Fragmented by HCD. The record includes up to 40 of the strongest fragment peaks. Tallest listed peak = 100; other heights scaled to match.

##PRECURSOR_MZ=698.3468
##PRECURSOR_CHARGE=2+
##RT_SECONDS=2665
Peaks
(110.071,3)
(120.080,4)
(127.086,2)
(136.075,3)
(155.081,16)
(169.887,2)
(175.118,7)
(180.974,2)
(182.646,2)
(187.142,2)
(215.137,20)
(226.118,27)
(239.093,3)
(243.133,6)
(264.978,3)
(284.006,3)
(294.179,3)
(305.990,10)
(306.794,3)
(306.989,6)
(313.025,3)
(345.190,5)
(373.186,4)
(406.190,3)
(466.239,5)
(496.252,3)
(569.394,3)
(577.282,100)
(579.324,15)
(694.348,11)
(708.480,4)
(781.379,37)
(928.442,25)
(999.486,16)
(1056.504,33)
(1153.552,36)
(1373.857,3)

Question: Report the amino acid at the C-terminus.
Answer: Residue: arginine (R).

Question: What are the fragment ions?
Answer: 175.118: y(1) +R | 466.239: y(3) +YQ | 579.324: y(4) +L | 694.348: y(5) +D | 781.379: y(6) +S | 928.442: y(7) +F | 999.486: y(8) +A | 1056.504: y(9) +G | 1153.552: y(10) +P | 577.282: y(10)²⁺ | 243.133: b(2) +LE | 215.137: a(2) | 127.086: int. PG-CO | 155.081: int. PG | 226.118: int. PGA | 373.186: int. PGAF | 120.080: Imm-F | 136.075: Imm-Y

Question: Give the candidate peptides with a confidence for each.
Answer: LEPGAFSDLYQR
Certainty: firm, 99%

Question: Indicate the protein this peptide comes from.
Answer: E3 ubiquitin-protein ligase PHF7 (PHF7, Q9BWX1), residues 233 to 244.

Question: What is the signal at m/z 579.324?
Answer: The signal at m/z 579.324 corresponds to y(4), namely the last 4 residues (LYQR), charge 1+.

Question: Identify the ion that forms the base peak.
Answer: You are looking at y(10)²⁺ at m/z 577.282, which corresponds to the last 10 residues (PGAFSDLYQR), charge 2+.

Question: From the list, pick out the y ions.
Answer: y1, y3, y4, y5, y6, y7, y8, y9 and y10.